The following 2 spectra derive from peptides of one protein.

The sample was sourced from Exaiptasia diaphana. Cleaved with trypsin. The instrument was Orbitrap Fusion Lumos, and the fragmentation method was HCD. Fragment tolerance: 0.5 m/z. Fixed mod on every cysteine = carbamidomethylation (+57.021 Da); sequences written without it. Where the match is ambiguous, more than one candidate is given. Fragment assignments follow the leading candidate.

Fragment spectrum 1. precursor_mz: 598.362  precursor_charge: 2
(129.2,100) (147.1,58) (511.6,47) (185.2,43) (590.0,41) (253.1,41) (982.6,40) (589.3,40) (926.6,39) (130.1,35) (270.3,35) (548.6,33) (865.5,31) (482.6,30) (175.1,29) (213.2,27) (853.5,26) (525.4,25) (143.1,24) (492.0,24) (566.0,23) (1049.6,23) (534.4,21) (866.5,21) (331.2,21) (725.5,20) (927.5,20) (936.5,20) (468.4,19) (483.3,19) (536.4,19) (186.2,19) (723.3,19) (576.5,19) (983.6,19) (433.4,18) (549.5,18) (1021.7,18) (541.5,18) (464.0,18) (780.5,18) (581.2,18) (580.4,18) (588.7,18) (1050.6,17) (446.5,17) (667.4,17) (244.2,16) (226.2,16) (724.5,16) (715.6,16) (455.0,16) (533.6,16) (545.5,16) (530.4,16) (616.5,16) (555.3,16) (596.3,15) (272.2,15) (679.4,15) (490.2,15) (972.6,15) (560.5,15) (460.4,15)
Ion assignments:
y1-H2O+: 129.2
y1+: 147.1
b2-NH3+: 253.1
b2+: 270.3
y3+: 331.2
y9++: 464.0
b5-NH3+: 534.4
precursor-H2O++: 589.3
b6+: 679.4
b8+: 865.5
b8+ 13C: 866.5
y9+: 926.6
y9+ 13C: 927.5
b9+: 936.5
a10+: 1021.7
b10+: 1049.6
b10+ 13C: 1050.6
Likeliest peptide: LRPPSKADALK, probability 99%

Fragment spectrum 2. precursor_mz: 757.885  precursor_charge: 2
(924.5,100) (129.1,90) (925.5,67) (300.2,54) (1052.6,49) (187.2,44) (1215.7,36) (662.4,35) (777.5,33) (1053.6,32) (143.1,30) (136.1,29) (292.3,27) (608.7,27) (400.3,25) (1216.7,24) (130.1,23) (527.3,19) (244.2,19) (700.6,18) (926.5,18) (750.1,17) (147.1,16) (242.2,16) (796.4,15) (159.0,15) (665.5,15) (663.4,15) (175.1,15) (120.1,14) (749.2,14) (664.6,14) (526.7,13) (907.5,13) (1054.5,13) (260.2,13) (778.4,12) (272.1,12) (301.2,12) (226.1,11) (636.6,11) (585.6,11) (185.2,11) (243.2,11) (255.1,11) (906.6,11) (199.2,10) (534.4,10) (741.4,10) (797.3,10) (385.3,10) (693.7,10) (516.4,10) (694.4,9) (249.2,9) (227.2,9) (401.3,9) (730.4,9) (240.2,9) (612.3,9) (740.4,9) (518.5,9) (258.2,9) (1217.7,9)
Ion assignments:
imm(F): 120.1
y1-H2O+: 129.1
imm(Y): 136.1
y1+: 147.1
b2+: 187.2
y2-H2O+: 226.1
y2+: 244.2
a3+: 272.1
b3+: 300.2
y3+: 400.3
y3+ 13C: 401.3
y9++: 608.7
y5+: 662.4
y5+ 13C: 663.4
y11++: 700.6
precursor-H2O++: 749.2
y6+: 777.5
y6+ 13C: 778.4
y7+: 924.5
y7+ 13C: 925.5
y8+: 1052.6
y8+ 13C: 1053.6
y9+: 1215.7
y9+ 13C: 1216.7
Likeliest peptide: DALYKFDFDRPK, probability 99%

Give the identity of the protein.
Amine oxidase (A0A913XCM1).

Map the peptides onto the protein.
LRPPSKADALK (131-141), DALYKFDFDRPK (613-624).

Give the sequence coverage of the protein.
23 of 799 residues (3%).